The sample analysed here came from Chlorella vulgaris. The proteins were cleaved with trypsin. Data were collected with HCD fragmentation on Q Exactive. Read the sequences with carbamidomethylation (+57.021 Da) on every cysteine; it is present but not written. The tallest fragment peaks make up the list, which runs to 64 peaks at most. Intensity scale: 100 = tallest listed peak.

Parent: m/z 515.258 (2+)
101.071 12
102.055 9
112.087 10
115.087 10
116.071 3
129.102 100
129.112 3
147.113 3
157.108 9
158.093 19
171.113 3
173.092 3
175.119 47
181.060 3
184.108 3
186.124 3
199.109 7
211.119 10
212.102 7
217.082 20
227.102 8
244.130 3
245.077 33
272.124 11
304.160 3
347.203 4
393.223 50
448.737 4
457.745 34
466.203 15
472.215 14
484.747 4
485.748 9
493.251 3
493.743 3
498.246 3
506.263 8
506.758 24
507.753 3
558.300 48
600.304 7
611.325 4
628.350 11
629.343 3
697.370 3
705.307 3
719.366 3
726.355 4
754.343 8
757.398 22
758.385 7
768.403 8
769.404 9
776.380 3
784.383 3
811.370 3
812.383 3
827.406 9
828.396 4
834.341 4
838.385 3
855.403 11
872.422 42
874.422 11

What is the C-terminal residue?
R (arginine).

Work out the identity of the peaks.
y1: 175.12
y3: 347.20
y5: 558.30
y7 2+: 393.22
y8 2+: 457.75
b2: 245.08
b4: 472.22
b7: 754.34
b8: 855.40
y1-H2O: 157.11
y1-NH3: 158.09
y6-NH3: 697.37
y7-NH3: 768.40
y8-H2O 2+: 448.74
a2: 217.08
a7: 726.36
a8: 827.41
internal AT: 173.09
internal PN-CO: 184.11
internal PN: 212.10
immonium E: 102.06
immonium R-NH3: 112.09
immonium R: 129.11

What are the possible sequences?
DEARPNATR
Assignment confidence: 99%
Runners-up: nothing close

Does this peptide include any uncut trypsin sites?
It has none.

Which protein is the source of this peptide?
Antifreeze protein (hiC12, Q9SLP7), residues 96 to 104; it is shared, with other genes numbering 1.

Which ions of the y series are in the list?
y1, y3, y5, y7 and y8.

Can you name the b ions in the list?
b2, b4, b7 and b8.